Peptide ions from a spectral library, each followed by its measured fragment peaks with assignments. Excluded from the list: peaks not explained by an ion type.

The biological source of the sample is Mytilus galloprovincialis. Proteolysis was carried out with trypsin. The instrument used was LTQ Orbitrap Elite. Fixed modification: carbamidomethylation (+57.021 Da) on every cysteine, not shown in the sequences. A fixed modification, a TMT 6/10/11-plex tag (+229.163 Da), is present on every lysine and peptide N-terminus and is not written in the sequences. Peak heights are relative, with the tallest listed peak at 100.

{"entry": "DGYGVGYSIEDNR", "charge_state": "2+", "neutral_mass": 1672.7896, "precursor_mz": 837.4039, "peakList": [[112.087,5,"immonium R-NH3"],[136.076,29,"immonium Y"],[158.092,7,"y1-NH3"],[173.128,8,"internal SI-CO"],[175.119,25,"y1"],[193.097,7,"internal GY-CO"],[201.124,4,"internal SI"],[221.093,6,"internal GY"],[230.170,32,"whole tag"],[251.102,4,"internal YS"],[272.136,28,"y2-NH3"],[289.162,100,"y2"],[290.113,7,"internal GYS-H2O"],[308.124,9,"internal GYS"],[345.197,25,"b1"],[374.225,6,"a2"],[387.163,7,"y3-NH3"],[402.218,15,"b2"],[404.189,10,"y3"],[533.231,3,"y4"],[537.287,20,"a3"],[565.282,15,"b3"],[594.309,4,"a4"],[622.304,48,"b4"],[646.312,4,"y5"],[693.377,19,"a5"],[721.374,18,"b5"],[733.344,4,"y6"],[778.393,37,"b6"],[913.465,11,"a7"],[941.455,13,"b7"],[953.436,12,"y8"],[1000.487,5,"a8"],[1010.479,8,"b8-H2O"],[1028.486,18,"b8"],[1052.497,3,"y9"],[1109.521,10,"y10"],[1329.607,31,"y12"],[1673.796,5,"precursor"]]}
Confidence: 99%

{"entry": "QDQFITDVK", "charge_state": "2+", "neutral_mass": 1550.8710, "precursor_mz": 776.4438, "peakList": [[120.081,3,"immonium F"],[230.170,100,"whole tag"],[330.234,22,"a1"],[358.229,23,"b1"],[376.276,31,"y1"],[391.161,6,"internal DQF"],[456.229,2,"b2-NH3"],[473.256,71,"b2"],[475.344,48,"y2"],[573.319,15,"a3"],[590.372,11,"y3"],[601.315,50,"b3"],[691.420,29,"y4"],[720.389,34,"a4"],[731.354,3,"b4-NH3"],[748.383,47,"b4"],[804.502,9,"y5"],[833.472,9,"a5"],[861.467,16,"b5"],[944.497,2,"b6-H2O"],[951.564,5,"y6"],[962.507,5,"b6"],[1060.511,4,"b7-NH3"],[1062.595,3,"y7-NH3"],[1077.539,35,"b7"],[1079.621,4,"y7"]]}
Confidence: 99%

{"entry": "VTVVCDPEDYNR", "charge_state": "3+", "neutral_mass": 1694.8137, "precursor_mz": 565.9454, "peakList": [[133.043,30,"immonium C(cam)"],[136.076,24,"immonium Y"],[175.119,24,"y1"],[230.171,47,"whole tag"],[245.077,7,"internal ED"],[248.070,8,"internal CD-CO"],[272.136,10,"y2-NH3"],[276.066,10,"internal CD"],[289.162,8,"y2"],[301.245,16,"a1"],[329.239,28,"b1"],[342.130,18,"internal DPE"],[412.279,11,"b2-H2O"],[430.287,100,"b2"],[452.226,31,"y3"],[501.361,32,"a3"],[511.346,12,"b3-H2O"],[529.355,83,"b3"],[628.424,31,"b4"],[678.288,10,"y5-H2O"],[696.296,36,"y5"],[793.346,63,"y6"],[903.481,16,"b6"]]}
Confidence: 99%